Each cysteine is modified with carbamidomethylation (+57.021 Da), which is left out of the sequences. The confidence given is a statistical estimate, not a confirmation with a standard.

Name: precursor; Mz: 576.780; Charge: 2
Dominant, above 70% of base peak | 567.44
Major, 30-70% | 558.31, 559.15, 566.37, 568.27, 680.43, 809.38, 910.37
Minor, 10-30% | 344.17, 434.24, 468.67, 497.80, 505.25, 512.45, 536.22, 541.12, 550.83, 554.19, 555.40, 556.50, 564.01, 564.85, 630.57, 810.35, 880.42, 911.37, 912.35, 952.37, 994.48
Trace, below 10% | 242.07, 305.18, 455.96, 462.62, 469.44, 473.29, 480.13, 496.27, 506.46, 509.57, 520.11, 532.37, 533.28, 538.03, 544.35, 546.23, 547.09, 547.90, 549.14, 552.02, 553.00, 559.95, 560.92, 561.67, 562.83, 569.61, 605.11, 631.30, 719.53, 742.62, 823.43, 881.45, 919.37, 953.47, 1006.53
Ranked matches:
  ASNAEVFEASK | almost certain
Modified residues: none
Formula: C49H77N13O19
Backbone bonds with an ion: 8 of 10
Protein match: Uncharacterized protein (KP509_14G065500, A0A8T2T8T1)
Position in protein: 122-132
Observed mass: 1151.545 Da
Assigned peaks: 305.18 [y3] | 344.17 [b4] | 434.24 [y4] | 473.29 [b5] | 497.80 [y9^2+] | 544.35 [a6] | 554.19 [b6-18] | 567.44 [precursor-18^2+] | 680.43 [y6] | 809.38 [y7] | 810.35 [y7 isotope] | 880.42 [y8] | 881.45 [y8 isotope] | 919.37 [b9] | 994.48 [y9] | 1006.53 [b10]

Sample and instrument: Origin (species): Ceratopteris richardii. The protein sample was treated with trypsin for digestion. MS/MS acquired on Orbitrap Fusion. Expect fragment mass errors of up to 0.5 m/z.